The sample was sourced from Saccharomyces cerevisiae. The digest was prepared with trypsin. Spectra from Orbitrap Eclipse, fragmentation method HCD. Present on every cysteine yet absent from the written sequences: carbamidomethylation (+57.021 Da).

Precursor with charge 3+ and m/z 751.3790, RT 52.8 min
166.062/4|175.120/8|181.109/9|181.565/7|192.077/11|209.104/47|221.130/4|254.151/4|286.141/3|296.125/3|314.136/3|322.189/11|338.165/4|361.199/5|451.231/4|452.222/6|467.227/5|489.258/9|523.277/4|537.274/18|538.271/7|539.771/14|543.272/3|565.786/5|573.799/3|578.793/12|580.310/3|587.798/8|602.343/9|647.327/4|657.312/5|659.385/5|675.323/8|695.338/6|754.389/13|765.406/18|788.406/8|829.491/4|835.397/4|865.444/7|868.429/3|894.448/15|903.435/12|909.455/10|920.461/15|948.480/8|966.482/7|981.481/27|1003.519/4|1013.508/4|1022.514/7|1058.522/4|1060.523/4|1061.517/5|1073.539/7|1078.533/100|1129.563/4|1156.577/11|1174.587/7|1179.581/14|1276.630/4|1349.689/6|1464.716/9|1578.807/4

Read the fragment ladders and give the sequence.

Converting the precursor at m/z 751.3790 (3+) to neutral mass gives 2251.115 Da.

y series | from C-terminus | start H2O + H+ (19.018):
y1 175.120: +156.102 = R
y2 361.199: +186.079 = W
y3 489.258: +128.059 = Q
y4 602.343: +113.085 = L/I
y5 765.406: +163.063 = Y
y6 894.448: +129.042 = E
y7 981.481: +87.033 = S
y8 1078.533: +97.052 = P
y9 1179.581: +101.048 = T
y ion 1349.689: +170.108 = a gap consistent with A + V, or G + L/I
y ion 1464.716: +115.027 = D
Subtracting the last y ion from MH+: 787.41 = a gap, not read here

b ladder (N-terminus first), start = proton (1.007):
b2 209.104: +208.097 = a gap consistent with A + H
b3 322.189: +113.085 = L/I
b4 451.231: +129.042 = E
b6 675.323: +224.092 = a gap consistent with H + S
b7 788.406: +113.083 = L/I
b8 903.435: +115.029 = D
b ion 1073.539: +170.104 = a gap consistent with A + V, or G + L/I
b ion 1174.587: +101.048 = T

These steps get as far as (208.097 Da)LE(224.092 Da)LD(170.104 Da)TPSEYLQWR, leaving the gaps open. Read L as L or I.

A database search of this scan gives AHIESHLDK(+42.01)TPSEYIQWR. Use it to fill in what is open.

208.097 Da is AH, whose residues add up to 208.096.
224.092 Da is SH, whose residues add up to 224.091.
170.104 Da is K(+42.01), whose residues add up to 170.106.
Peptide mass: 2251.102 Da (calculated).

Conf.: 99%
Labelled peaks: 175.120 y1, 181.109 a2, 209.104 b2, 286.141 int. DK(+42.01), 296.125 int. PSE-H2O, 314.136 int. PSE, 322.189 b3, 338.165 b6++, 361.199 y2, 451.231 b4, 452.222 b8++, 467.227 int. HIES, 489.258 y3, 537.274 b9++, 539.771 y8++, 578.793 b10-H2O++, 587.798 b10++, 602.343 y4, 647.327 a6, 657.312 b6-H2O, 675.323 b6, 765.406 y5, 788.406 b7, 894.448 y6, 903.435 b8, 981.481 y7, 1013.508 y16-H2O++, 1022.514 y16++, 1060.523 y8-H2O, 1061.517 y8-NH3, 1073.539 b9, 1078.533 y8, 1156.577 b10-H2O, 1174.587 b10, 1179.581 y9, 1349.689 y10, 1464.716 y11